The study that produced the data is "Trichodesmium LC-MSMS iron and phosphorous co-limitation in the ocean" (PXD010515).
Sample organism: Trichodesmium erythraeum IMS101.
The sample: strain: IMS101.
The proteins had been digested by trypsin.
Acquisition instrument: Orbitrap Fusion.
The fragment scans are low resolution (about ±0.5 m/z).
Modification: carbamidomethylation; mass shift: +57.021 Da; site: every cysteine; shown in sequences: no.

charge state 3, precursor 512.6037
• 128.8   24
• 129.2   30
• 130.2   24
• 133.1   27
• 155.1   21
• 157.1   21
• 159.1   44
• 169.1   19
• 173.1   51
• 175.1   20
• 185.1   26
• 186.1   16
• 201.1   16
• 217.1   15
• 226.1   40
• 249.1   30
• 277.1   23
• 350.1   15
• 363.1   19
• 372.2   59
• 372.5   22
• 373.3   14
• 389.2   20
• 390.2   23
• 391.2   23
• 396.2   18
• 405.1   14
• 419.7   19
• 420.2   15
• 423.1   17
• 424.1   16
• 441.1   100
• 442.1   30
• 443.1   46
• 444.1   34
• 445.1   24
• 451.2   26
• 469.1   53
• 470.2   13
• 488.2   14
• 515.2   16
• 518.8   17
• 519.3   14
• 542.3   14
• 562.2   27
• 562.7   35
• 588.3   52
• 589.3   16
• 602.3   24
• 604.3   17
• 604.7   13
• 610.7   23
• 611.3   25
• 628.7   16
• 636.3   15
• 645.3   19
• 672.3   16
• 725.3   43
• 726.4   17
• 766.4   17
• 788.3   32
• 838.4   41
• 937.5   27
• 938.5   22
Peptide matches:
1. EADPSVVLHHLYR - 0.99
Mods: none; Monoisotopic mass: 1534.7892 Da; Explained intensity: 33%; Bond coverage: 10 of 12; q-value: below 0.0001; Species: Trichodesmium erythraeum; Residues the ladder does not order: E1-A2, L11-Y12
Assigned peaks:
- y7++, 469.1
- y4, 588.3
- a2, 173.1
- y5, 725.3
- y6, 838.4
- y3++, 226.1
- y9++, 562.7
- y7, 937.5
- y3, 451.2
- y10++, 611.3
- y1-H2O, 157.1
- y1, 175.1
- y6++, 419.7
- y5 isotope, 726.4
- y8++, 518.8
- y4 isotope, 589.3
- b12-H2O++, 672.3
- b2, 201.1
- b7++, 350.1